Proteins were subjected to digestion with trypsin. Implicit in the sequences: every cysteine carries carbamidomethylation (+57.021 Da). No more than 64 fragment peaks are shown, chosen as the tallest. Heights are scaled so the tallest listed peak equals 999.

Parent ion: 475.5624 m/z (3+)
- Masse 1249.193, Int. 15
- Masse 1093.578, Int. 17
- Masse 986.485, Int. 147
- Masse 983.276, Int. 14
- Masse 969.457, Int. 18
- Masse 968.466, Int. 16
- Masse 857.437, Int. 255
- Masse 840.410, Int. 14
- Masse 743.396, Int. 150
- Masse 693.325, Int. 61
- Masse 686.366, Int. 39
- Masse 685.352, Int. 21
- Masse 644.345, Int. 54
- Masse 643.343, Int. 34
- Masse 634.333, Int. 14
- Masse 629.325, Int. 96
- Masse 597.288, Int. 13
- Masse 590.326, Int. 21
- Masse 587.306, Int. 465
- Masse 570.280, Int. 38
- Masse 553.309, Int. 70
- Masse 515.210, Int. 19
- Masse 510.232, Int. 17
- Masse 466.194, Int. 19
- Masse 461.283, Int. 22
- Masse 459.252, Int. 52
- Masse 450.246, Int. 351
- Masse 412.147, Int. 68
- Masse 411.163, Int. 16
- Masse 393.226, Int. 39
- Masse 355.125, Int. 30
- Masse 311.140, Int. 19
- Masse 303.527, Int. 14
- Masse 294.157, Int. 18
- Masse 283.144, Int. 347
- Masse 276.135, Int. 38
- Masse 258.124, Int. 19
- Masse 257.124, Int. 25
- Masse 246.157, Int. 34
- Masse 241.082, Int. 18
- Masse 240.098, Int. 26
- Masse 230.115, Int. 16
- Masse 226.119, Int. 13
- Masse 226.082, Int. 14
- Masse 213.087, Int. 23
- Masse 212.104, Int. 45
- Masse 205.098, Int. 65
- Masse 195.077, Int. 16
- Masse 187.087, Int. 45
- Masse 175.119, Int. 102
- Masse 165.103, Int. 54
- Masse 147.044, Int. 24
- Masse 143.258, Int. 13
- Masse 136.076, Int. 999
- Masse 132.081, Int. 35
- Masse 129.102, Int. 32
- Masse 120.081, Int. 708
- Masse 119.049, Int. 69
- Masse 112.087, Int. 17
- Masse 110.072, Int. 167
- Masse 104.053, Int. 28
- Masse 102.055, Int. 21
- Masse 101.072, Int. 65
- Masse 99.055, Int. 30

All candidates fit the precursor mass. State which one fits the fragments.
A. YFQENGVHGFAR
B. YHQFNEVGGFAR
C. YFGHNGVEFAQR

A

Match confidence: 99%
Annotated peaks:
  175.12 y1
  246.16 y2
  393.23 y3
  450.25 y4
  587.31 y5
  294.16 y5²⁺
  686.37 y6
  743.40 y7
  857.44 y8
  986.49 y9
  311.14 b2
  570.28 y5-NH3
  840.41 y8-NH3
  968.47 y9-H2O
  969.46 y9-NH3
  283.14 a2
  205.10 internal-GF
  276.14 internal-FQ
  101.07 imm(Q)
  102.06 imm(E)
  110.07 imm(H)
  112.09 imm(R-NH3)
  120.08 imm(F)
  136.08 imm(Y)